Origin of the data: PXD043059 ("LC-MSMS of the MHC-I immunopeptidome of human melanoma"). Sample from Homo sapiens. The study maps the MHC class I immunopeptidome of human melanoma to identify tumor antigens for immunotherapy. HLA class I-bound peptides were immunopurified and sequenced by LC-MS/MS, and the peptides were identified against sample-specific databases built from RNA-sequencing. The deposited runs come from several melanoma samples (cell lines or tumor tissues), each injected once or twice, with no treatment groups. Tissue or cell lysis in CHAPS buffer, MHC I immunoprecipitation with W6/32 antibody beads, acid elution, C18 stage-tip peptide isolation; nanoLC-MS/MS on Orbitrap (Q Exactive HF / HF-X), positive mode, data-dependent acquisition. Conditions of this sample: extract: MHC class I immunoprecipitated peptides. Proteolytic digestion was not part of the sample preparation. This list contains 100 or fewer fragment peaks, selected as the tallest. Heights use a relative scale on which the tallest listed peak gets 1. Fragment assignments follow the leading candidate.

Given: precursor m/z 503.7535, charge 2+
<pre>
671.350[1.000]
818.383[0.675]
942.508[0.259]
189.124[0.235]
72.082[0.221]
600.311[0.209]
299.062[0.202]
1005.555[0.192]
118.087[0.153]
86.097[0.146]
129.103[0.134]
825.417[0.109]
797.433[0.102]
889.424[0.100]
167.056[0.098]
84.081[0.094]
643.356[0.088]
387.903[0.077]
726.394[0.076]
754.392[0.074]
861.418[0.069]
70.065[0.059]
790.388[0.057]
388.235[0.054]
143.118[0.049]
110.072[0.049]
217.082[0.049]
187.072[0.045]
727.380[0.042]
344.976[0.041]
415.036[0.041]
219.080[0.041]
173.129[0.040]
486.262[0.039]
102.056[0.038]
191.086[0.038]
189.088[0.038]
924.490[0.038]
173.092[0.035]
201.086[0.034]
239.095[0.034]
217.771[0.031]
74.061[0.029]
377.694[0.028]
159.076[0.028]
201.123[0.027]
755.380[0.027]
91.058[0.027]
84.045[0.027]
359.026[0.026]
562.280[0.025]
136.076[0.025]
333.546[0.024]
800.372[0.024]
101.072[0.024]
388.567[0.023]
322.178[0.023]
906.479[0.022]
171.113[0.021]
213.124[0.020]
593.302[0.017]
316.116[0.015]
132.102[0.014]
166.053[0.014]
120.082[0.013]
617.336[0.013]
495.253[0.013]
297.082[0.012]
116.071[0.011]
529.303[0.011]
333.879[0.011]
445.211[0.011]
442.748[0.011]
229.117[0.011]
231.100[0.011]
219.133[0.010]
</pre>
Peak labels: 72.082 Imm-V; 84.045 Imm-E-H2O; 86.097 Imm-L/I; 102.056 Imm-E; 118.087 y1; 171.113 y2-H2O; 173.129 int(IS-CO); 189.124 y2; 191.086 int(AM[Oxidation]-CO); 201.123 int(IS); 219.080 int(AM[Oxidation]); 445.211 b9^2; 486.262 b4; 600.311 b6; 643.356 a7; 671.350 b7; 790.388 a8; 800.372 b8-H2O; 818.383 b8; 889.424 b9
Possible peptides:
1. REISGGAM[Oxidation]AV	99%
PTMs: oxidation on M8 | Precursor error: +1.1 ppm | Bonds covered: 5 of 9 | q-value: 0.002 | Source protein: TGF-beta-activated kinase 1 and MAP3K7-binding protein 1 (TAB1, Q15750) | Protein positions: 160-169